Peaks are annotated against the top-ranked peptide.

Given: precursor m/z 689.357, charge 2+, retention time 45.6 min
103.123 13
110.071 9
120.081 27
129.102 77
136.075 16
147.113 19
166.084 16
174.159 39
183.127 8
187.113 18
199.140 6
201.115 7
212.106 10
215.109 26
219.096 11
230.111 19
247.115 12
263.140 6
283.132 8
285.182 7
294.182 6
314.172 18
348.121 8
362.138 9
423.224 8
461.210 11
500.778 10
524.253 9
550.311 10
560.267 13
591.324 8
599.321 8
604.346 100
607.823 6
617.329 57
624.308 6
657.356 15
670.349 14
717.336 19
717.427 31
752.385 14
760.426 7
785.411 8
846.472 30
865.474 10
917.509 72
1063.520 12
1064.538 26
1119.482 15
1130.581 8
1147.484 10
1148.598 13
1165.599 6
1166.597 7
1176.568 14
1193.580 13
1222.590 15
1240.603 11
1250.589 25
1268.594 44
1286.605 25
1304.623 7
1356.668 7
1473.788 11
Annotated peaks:
- y(1), 147.11
- y(5), 604.35
- y(6), 717.43
- y(7), 846.47
- y(8), 917.51
- y(9), 1064.54
- b(3), 314.17
- b(4), 461.21
- y(1)-18, 129.10
- parent-64(2+), 657.36
- int M[Oxidation]AE, 348.12
- int DVM[Oxidation], 362.14
- immonium F, 120.08
Best candidate: VDVM[Oxidation]AEIPNFVK, firm, 99%
Chemical formula: C62H100N14O19S
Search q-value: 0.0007
Measured neutral mass: 1376.699 Da

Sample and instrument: The sample was digested using trypsin.